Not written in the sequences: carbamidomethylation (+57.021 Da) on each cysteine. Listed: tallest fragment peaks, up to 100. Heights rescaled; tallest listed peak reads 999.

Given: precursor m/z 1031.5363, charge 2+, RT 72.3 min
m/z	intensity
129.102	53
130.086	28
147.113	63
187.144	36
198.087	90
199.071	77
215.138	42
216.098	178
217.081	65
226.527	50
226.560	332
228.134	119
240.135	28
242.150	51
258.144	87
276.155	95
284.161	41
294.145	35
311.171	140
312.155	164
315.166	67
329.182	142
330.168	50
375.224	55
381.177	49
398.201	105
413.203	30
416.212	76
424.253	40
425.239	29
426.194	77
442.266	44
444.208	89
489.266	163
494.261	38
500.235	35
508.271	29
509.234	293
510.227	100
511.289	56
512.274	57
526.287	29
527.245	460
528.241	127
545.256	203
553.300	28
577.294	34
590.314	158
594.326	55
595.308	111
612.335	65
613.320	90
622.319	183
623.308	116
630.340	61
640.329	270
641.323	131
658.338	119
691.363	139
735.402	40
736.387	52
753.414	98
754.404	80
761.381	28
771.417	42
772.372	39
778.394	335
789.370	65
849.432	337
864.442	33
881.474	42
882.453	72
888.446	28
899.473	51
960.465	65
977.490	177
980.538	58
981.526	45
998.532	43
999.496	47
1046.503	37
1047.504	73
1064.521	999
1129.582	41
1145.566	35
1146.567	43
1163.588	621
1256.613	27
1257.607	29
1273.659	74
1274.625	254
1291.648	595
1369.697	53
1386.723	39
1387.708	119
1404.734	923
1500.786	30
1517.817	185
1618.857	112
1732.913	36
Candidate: ESLNTILQVSQASTTNVEK
Reliability: 0.99
Formula: C86H148N24O34
Mass error: -0.5 ppm
Bonds covered: 17 of 18
Protein match: Methyl-accepting transducer domain-containing protein (Ferpe_1331, H9UD15)
Position in protein: 358-376
Residues whose order the peaks leave open: E1-S2
What each peak is: y(1) at 147.113 | y(2) at 276.155 | y(3) at 375.224 | y(4) at 489.266 | y(5) at 590.314 | y(6) at 691.363 | y(7) at 778.394 | y(8) at 849.432 | y(9) at 977.490 | y(10) at 1064.521 | y(11) at 1163.588 | y(12) at 1291.648 | y(13) at 1404.734 | y(14) at 1517.817 | y(15) at 1618.857 | y(16) at 1732.913 | b(2) at 217.081 | b(3) at 330.168 | b(4) at 444.208 | b(5) at 545.256 | b(6) at 658.338 | b(7) at 771.417 | b(8) at 899.473 | y(1)-H2O at 129.102 | y(1)-NH3 at 130.086 | y(2)-H2O at 258.144 | y(9)-NH3 at 960.465 | y(10)-H2O at 1046.503 | y(10)-NH3 at 1047.504 | y(11)-NH3 at 1146.567 | y(12)-NH3 at 1274.625 | y(13)-H2O at 1386.723 | y(13)-NH3 at 1387.708 | y(14)-NH3 at 1500.786 | b(2)-H2O at 199.071 | b(3)-H2O at 312.155 | b(4)-H2O at 426.194 | b(5)-H2O at 527.245 | b(6)-H2O at 640.329 | b(7)-H2O at 753.414 | b(7)-NH3 at 754.404 | b(8)-H2O at 881.474 | b(8)-NH3 at 882.453 | b(9)-H2O at 980.538 | b(9)-NH3 at 981.526 | a(4) at 416.212 | a(6) at 630.340 | int(TI-CO) at 187.144 | int(NT-H2O) at 198.087 | int(TI) at 215.138 | int(NT) at 216.098 | int(LN) at 228.134 | int(LQ) at 242.150 | int(LNT-H2O) at 311.171 | int(SLN) at 315.166 | int(LNT) at 329.182 | int(LNTI) at 442.266

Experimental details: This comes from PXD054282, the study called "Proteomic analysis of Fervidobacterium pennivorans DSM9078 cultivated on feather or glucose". Derived from Fervidobacterium pennivorans DSM 9078. Sample conditions: strain: DSM 9078; genome: CP003260. Digestion enzyme: trypsin. The spectra were recorded on Orbitrap Exploris 480.